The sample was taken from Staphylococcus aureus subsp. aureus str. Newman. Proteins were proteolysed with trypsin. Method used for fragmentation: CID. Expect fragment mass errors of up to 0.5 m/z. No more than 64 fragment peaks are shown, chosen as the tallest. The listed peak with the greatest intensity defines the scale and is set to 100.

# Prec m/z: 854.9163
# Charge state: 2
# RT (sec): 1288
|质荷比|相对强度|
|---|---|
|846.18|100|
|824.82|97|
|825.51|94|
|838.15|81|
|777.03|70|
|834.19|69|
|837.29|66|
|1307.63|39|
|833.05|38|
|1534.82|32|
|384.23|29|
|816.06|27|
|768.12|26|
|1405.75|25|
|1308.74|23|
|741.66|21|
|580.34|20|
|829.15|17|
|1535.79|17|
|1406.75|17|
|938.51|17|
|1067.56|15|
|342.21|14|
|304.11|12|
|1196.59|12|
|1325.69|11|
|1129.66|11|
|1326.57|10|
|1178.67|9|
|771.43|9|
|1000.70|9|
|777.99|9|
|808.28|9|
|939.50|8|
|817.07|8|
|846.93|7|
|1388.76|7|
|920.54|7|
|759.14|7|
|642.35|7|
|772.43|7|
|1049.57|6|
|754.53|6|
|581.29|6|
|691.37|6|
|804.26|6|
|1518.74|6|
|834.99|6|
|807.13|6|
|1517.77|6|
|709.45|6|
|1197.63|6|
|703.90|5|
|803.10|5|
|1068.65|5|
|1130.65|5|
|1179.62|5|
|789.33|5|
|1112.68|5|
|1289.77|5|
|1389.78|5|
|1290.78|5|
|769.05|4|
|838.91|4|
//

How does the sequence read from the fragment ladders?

The precursor appears at m/z 854.9163 with charge 2+; its neutral mass is 1707.818 Da.

For the y series, read from the C-terminus and start from water plus a proton (19.018):
y2 304.11: +285.09 = a mass that would fit E + R, or V + W
y4 580.34: +276.23 = a mass that would fit E + F, or E + M(+15.99), or L/I + Y
y5 709.45: +129.11 = E
y6 837.29: +127.84 = K/Q
y7 938.51: +101.22 = T
y8 1067.56: +129.05 = E
y9 1196.59: +129.03 = E
y10 1325.69: +129.10 = E
Spacing between the final y ion and MH+: 383.14 = a gap, left open

For the b series, read from the N-terminus and start from a proton (1.007):
b 384.23: +383.22 = a gap, left open
b 642.35: +258.12 = perhaps E + E
b 771.43: +129.08 = E
b 1000.70: +229.27 = a mass that would fit D + N, or K/Q + T
b 1129.66: +128.96 = E
b 1405.75: +276.09 = a mass that would fit E + F, or E + M(+15.99), or L/I + Y
b 1534.82: +129.07 = E
Going from the last b ion to the whole peptide (MH+ minus water): 155.99 = R

Together the steps give [383.22 Da]EEET(K/Q)E[276.09 Da]ER, with each open stretch written as its mass.

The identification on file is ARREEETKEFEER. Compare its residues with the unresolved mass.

The gap of 383.22 is ARR, calculated 383.239.
The gap of 276.09 is FE, calculated 276.111.
Whole peptide: calculated 1707.818 Da, measured 1707.818.

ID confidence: 99%
Annotated peaks:
y2: 304.11
b3: 384.23
y4: 580.34
y4 13C: 581.29
b5: 642.35
y5-H2O: 691.37
y5: 709.45
y11++: 741.66
b6-NH3: 754.53
b12++: 768.12
b6: 771.43
y6: 837.29
precursor-H2O++: 846.18
y7-H2O: 920.54
y7: 938.51
y7 13C: 939.50
b8: 1000.70
y8-H2O: 1049.57
y8: 1067.56
y8 13C: 1068.65
b9-NH3: 1112.68
b9: 1129.66
b9 13C: 1130.65
y9-H2O: 1178.67
y9: 1196.59
y9 13C: 1197.63
y10: 1325.69
y10 13C: 1326.57
b11-NH3: 1388.76
b11-NH3 13C: 1389.78
b11: 1405.75
b11 13C: 1406.75
b12-NH3: 1517.77
b12-NH3 13C: 1518.74
b12: 1534.82
b12 13C: 1535.79